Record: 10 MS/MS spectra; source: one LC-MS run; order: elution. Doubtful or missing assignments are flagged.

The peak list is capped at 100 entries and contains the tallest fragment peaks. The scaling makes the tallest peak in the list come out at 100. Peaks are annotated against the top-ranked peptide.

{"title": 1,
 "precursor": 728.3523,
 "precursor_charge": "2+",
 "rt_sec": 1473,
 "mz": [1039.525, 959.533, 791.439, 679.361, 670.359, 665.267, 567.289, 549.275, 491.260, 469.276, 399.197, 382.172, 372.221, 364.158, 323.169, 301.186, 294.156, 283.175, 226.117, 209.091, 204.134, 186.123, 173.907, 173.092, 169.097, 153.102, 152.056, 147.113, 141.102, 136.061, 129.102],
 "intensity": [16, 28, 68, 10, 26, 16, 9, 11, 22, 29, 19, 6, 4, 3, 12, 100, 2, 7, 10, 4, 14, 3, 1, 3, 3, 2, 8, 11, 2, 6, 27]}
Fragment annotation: 147.11 [y1 +K], 204.13 [y2 +G], 301.19 [y3 +P], 372.22 [y4 +A], 469.28 [y5 +P], 791.44 [y8 +PPQ], 959.53 [y10 +PA], 665.27 [b6], 129.10 [y1-H2O], 186.12 [y2-H2O], 283.18 [y3-H2O], 226.12 [b2-NH3], 399.20 [b4-H3PO4], 567.29 [b6-H3PO4], 679.36 [parent-H3PO4^2], 141.10 [int PA-CO], 169.10 [int PA], 323.17 [int PPQ], 491.26 [int PAPPQ]
Candidate: KNSS(+79.97)PAPPQPAPGK (confidence 0.85); KNS(+79.97)SPAPPQPAPGK (confidence 0.10)
The doubt is over which residue is modified.
Modifications: phosphorylation on S4 | Molecular formula: C60H99N18O22P | Precursor mass error: -1.3 ppm | Intensity explained: 82%

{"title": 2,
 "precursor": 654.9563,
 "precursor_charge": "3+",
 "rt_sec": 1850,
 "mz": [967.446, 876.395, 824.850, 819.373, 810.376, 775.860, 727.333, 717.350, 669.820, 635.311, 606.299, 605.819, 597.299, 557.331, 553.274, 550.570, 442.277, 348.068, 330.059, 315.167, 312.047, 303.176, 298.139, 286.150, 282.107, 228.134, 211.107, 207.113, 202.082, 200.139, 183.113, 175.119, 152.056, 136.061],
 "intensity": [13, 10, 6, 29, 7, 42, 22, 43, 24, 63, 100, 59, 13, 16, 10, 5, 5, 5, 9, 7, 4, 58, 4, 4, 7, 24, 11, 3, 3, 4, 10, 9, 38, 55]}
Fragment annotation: 175.12 [y1 +R], 303.18 [y2 +Q], 717.35 [y6], 635.31 [y11^2], 824.85 [y14^2 +PDS(+79.97)], 228.13 [b2 +LN], 315.17 [b3 +S], 286.15 [y2-NH3], 669.82 [y12-H3PO4^2], 727.33 [y13-H3PO4^2], 775.86 [y14-H3PO4^2], 819.37 [y15-H3PO4^2], 876.40 [y16-H3PO4^2], 211.11 [b2-NH3], 298.14 [b3-NH3], 200.14 [a2], 202.08 [int NS], 553.27 [int PPRSD]
Candidate: LNSPDS(+79.97)PPRSDPTTDQR (confidence 0.99)
Modifications: phosphorylation on S6 | Molecular formula: C76H124N25O34P | Precursor mass error: -0.5 ppm | Intensity explained: 52%

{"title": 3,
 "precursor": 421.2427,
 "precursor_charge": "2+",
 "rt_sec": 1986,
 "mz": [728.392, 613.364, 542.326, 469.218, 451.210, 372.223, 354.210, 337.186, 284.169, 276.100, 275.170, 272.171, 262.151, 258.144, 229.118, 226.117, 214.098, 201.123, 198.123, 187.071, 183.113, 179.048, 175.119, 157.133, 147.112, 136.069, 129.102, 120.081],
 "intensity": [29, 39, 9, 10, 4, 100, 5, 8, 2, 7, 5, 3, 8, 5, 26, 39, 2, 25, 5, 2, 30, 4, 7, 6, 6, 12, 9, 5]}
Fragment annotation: 147.11 [y1 +K], 275.17 [y2 +Q], 372.22 [y3 +P], 542.33 [y5 +GL], 613.36 [y6 +A], 728.39 [y7 +D], 229.12 [b2 +LD], 129.10 [y1-H2O], 258.14 [y2-NH3], 354.21 [y3-H2O], 201.12 [a2], 187.07 [int DA], 198.12 [int PQ-CO], 226.12 [int PQ]
Candidate: LDAGLPQK (confidence 0.99)
Modifications: none | Molecular formula: C37H64N10O12 | Precursor mass error: +0.4 ppm | Intensity explained: 74%

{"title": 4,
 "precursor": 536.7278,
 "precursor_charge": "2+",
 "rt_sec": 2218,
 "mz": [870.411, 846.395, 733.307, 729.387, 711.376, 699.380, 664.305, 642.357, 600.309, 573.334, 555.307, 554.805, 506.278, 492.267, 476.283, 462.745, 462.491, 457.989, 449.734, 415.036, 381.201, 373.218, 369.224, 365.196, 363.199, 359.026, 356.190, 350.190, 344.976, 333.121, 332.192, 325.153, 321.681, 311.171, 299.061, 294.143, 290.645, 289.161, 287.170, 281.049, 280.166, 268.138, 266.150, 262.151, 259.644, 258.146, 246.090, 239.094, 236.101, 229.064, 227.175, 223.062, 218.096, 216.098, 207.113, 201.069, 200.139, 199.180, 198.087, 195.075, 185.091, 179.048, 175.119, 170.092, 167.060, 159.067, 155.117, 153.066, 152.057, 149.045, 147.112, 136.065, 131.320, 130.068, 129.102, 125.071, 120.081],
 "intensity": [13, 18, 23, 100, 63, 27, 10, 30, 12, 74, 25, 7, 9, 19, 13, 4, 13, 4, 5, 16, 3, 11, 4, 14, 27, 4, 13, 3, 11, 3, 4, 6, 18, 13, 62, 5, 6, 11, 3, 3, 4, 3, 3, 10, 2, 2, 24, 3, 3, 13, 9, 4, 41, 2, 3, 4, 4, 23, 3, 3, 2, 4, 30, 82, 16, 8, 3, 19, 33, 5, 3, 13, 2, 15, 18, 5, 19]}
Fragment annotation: 175.12 [y1 +R], 262.15 [y2 +S], 363.20 [y3 +T], 476.28 [y4 +L], 573.33 [y5 +P], 287.17 [y5^2], 246.09 [b2 +NM], 333.12 [b3 +S], 642.36 [y6-H3PO4], 321.68 [y6-H3PO4^2], 729.39 [y7-H3PO4], 365.20 [y7-H3PO4^2], 229.06 [b2-NH3], 218.10 [a2]
Candidate: NMSS(+79.97)PLTSR (confidence 0.99)
Modifications: phosphorylation on S4 | Molecular formula: C39H70N13O18PS | Precursor mass error: -0.9 ppm | Intensity explained: 35%

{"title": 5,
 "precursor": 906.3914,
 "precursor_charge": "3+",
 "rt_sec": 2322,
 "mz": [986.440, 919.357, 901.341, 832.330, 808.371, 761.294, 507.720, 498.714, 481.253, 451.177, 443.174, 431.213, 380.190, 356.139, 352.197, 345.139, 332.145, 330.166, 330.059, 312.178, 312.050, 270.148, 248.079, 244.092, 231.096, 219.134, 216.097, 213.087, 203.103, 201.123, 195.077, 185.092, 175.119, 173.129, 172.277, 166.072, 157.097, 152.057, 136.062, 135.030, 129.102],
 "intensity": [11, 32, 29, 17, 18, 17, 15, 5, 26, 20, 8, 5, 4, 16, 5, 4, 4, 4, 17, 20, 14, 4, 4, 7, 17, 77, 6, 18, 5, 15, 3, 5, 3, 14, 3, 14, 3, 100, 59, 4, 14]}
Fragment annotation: 219.13 [y2 +TV], 356.14 [b3 +MSH], 443.17 [b4 +S], 761.29 [b8], 832.33 [b9 +A], 919.36 [b10 +S], 201.12 [y2-H2O], 330.17 [y3-H2O], 431.21 [y4-H2O], 213.09 [b4-H2O^2], 901.34 [b10-H2O], 451.18 [b10-H2O^2], 507.72 [b11-H2O^2], 203.10 [int ET-CO], 216.10 [int SQ], 231.10 [int ET], 244.09 [int DQ], 332.15 [int TET], 345.14 [int TDQ]
Candidate: MSHSSSGSASLSQVS(+79.97)PGKETDQTETV (confidence 0.50); anything else (confidence 0.50)

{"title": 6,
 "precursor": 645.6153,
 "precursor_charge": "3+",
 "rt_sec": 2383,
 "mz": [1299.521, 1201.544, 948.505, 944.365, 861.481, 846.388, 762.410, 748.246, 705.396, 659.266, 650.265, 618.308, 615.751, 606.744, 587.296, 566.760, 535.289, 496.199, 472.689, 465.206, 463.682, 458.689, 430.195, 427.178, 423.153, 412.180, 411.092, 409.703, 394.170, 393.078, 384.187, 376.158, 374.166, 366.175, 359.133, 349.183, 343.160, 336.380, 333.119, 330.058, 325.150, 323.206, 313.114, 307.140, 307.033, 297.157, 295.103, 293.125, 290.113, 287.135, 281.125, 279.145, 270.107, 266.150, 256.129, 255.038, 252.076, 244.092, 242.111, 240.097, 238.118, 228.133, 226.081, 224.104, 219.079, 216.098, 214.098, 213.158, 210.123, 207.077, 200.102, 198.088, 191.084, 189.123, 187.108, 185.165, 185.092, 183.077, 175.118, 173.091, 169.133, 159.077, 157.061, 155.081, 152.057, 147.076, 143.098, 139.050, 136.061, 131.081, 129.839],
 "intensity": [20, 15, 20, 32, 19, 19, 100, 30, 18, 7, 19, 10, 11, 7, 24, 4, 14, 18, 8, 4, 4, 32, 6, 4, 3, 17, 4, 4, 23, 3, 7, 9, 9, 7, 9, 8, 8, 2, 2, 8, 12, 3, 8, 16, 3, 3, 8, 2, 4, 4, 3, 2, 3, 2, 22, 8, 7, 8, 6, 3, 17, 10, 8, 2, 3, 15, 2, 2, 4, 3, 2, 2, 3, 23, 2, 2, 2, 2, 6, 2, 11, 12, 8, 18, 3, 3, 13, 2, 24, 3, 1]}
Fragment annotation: 189.12 [y2 +AV], 618.31 [y7], 219.08 [b2 +SM], 290.11 [b3 +A], 427.18 [b4 +H], 748.25 [b7 +S(+79.97)PG], 423.15 [b8^2 +P], 944.37 [b9 +V], 472.69 [b9^2], 615.75 [b12^2 +SQA], 659.27 [b13^2 +S], 496.20 [b5-H3PO4], 650.27 [b7-H3PO4], 374.17 [b8-H3PO4^2], 846.39 [b9-H3PO4], 463.68 [b9-H2O^2], 566.76 [b12-H3PO4^2], 606.74 [b12-H2O^2], 1299.52 [b13-H2O], 191.08 [a2], 224.10 [int SPG-H2O], 238.12 [int ASP-H2O], 242.11 [int SPG], 256.13 [int ASP], 287.14 [int SQA], 343.16 [int SPGT], 384.19 [int QASP], 430.20 [int PGTSS]
Candidate: SMAHS(+79.97)PGPVSQASPGTSSAV (confidence 0.99)
Modifications: phosphorylation on S5 | Molecular formula: C76H124N23O32PS | Precursor mass error: -0.0 ppm | Intensity explained: 34%

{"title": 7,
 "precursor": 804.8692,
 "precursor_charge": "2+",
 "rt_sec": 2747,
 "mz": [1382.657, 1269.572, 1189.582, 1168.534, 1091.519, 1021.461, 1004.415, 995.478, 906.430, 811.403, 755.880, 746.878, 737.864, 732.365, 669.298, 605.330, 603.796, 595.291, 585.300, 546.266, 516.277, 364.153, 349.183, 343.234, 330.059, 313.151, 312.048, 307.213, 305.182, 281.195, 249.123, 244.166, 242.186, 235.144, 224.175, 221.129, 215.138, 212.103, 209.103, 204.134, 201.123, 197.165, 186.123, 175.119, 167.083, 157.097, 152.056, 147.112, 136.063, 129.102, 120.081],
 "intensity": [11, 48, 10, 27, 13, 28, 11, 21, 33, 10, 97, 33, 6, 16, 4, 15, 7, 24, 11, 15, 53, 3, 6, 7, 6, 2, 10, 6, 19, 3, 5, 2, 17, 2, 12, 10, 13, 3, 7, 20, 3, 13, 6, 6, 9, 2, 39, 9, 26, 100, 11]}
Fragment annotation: 147.11 [y1 +K], 204.13 [y2 +G], 305.18 [y3 +T], 516.28 [y5 +PN], 1004.42 [y9], 242.19 [b2 +KL], 343.23 [b3 +T], 605.33 [b5 +FD], 129.10 [y1-H2O], 186.12 [y2-H2O], 585.30 [y6-H3PO4], 732.37 [y7-H3PO4], 906.43 [y9-H3PO4], 1021.46 [y10-H3PO4], 1168.53 [y11-H3PO4], 1269.57 [y12-H3PO4], 1382.66 [y13-H3PO4], 224.18 [b2-H2O], 995.48 [b9-H3PO4], 603.80 [b11-H3PO4^2], 755.88 [parent-H3PO4^2], 212.10 [int PN], 215.14 [int LT], 221.13 [int TF-CO], 249.12 [int TF], 313.15 [int PNT], 120.08 [imm F]
Candidate: KLTFDSSFS(+79.97)PNTGK (confidence 0.98)
Modifications: phosphorylation on S9 | Molecular formula: C68H106N17O26P | Precursor mass error: +0.4 ppm | Intensity explained: 70%

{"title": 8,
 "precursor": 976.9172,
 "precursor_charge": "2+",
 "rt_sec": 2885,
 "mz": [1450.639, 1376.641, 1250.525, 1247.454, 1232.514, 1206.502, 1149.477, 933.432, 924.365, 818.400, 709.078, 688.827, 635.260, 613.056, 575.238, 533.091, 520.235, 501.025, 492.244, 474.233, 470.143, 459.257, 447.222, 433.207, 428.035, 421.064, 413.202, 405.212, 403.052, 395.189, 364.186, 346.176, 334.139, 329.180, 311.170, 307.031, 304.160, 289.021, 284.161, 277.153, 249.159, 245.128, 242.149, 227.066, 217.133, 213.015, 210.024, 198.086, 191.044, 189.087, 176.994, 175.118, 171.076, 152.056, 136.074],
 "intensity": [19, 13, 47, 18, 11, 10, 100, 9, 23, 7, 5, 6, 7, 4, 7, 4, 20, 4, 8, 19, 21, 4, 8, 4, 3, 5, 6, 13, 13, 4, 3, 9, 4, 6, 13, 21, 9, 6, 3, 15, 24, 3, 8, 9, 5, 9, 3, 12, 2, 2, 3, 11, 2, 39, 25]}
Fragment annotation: 175.12 [y1 +R], 304.16 [y2 +E], 433.21 [y3 +E], 520.24 [y4 +S], 635.26 [y5 +D], 1247.45 [y10], 277.15 [b2 +YL], 405.21 [b3 +Q], 492.24 [b4 +S], 924.37 [y8-H3PO4], 1149.48 [y10-H3PO4], 575.24 [y10-H3PO4^2], 1250.53 [y11-H3PO4], 1450.64 [y13-H3PO4], 474.23 [b4-H2O], 249.16 [a2], 242.15 [int LQ], 311.17 [int LQS-H2O], 329.18 [int LQS], 136.07 [imm Y]
Candidate: YLQSITPQGYS(+79.97)DSEER (confidence 0.99)
Modifications: phosphorylation on S11 | Molecular formula: C80H122N21O34P | Precursor mass error: -0.1 ppm | Intensity explained: 59%

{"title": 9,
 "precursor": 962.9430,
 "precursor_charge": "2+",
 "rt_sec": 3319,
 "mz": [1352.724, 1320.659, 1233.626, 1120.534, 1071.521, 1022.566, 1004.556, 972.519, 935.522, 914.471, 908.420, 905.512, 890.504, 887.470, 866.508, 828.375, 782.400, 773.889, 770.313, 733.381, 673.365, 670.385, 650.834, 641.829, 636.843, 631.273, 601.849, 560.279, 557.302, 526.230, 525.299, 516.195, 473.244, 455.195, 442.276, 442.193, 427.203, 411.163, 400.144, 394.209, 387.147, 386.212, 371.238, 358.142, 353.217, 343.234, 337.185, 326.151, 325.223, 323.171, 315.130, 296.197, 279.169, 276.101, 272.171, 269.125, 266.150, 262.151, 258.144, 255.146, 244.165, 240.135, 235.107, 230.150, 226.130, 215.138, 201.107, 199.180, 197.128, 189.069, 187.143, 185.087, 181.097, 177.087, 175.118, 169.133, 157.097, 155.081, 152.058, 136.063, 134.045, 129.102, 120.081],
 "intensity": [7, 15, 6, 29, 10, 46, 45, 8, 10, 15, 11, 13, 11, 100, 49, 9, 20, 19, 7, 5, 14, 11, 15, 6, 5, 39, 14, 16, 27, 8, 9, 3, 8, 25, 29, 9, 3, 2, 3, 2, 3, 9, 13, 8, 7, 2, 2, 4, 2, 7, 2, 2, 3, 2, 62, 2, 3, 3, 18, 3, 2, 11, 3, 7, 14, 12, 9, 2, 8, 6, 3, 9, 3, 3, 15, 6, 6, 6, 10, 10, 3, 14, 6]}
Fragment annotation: 175.12 [y1 +R], 272.17 [y2 +P], 371.24 [y3 +V], 442.28 [y4 +A], 557.30 [y5 +D], 670.39 [y6 +L], 866.51 [y8 +PV], 1120.53 [y10 +SS(+79.97)], 1233.63 [y11 +I], 1320.66 [y12 +S], 189.07 [b2 +GM], 276.10 [b3 +S], 255.15 [y2-NH3], 935.52 [y9-H3PO4], 1022.57 [y10-H3PO4]
Candidate: GMSSNQSISS(+79.97)PVLDAVPR (confidence 0.95); GMSSNQSIS(+79.97)SPVLDAVPR (confidence 0.05)
The doubt is over which residue is modified.
Modifications: phosphorylation on S10 | Molecular formula: C76H130N23O31PS | Precursor mass error: -2.4 ppm | Intensity explained: 32%

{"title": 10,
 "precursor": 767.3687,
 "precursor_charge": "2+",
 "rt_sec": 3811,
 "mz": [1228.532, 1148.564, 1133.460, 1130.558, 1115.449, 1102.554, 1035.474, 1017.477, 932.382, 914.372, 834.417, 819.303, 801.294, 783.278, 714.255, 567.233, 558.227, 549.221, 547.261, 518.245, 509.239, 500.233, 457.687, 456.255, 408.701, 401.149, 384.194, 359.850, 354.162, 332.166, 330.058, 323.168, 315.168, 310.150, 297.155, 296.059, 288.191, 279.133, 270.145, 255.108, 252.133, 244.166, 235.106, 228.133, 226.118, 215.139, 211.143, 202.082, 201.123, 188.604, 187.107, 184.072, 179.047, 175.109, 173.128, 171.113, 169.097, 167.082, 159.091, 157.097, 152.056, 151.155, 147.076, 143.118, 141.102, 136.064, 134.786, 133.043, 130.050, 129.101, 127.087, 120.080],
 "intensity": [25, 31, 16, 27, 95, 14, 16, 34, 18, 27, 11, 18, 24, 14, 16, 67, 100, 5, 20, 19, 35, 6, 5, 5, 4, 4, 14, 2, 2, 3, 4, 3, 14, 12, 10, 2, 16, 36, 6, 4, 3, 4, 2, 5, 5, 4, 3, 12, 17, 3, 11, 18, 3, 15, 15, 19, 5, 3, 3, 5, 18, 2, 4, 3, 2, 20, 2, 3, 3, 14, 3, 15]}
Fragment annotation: 175.11 [y2 +GV], 288.19 [y3 +I], 819.30 [b7], 932.38 [b8 +L], 1133.46 [b10 +NS], 567.23 [b10^2], 157.10 [y2-H2O], 384.19 [b4-H3PO4], 547.26 [b5-H3PO4], 714.26 [b6-H2O], 801.29 [b7-H2O], 401.15 [b7-H2O^2], 834.42 [b8-H3PO4], 914.37 [b8-H2O], 457.69 [b8-H2O^2], 1035.47 [b10-H3PO4], 1115.45 [b10-H2O], 518.25 [b10-H3PO4^2], 558.23 [b10-H2O^2], 1148.56 [b11-H3PO4], 1228.53 [b11-H2O], 143.12 [int IG-CO], 171.11 [int IG], 173.13 [int SL-CO], 184.07 [int NS-H2O], 201.12 [int SL], 202.08 [int NS], 228.13 [int LN], 297.16 [int SLN-H2O], 315.17 [int SLN]
Candidate: RASS(+79.97)YSSLNSLIGV (confidence 0.55); RAS(+79.97)SYSSLNSLIGV (confidence 0.40)
The doubt is over which residue is modified.

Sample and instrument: The sample analysed here came from Homo sapiens. Sample conditions: material: cancer cell line. Proteins were digested with trypsin. Instrument of acquisition: Q Exactive Plus.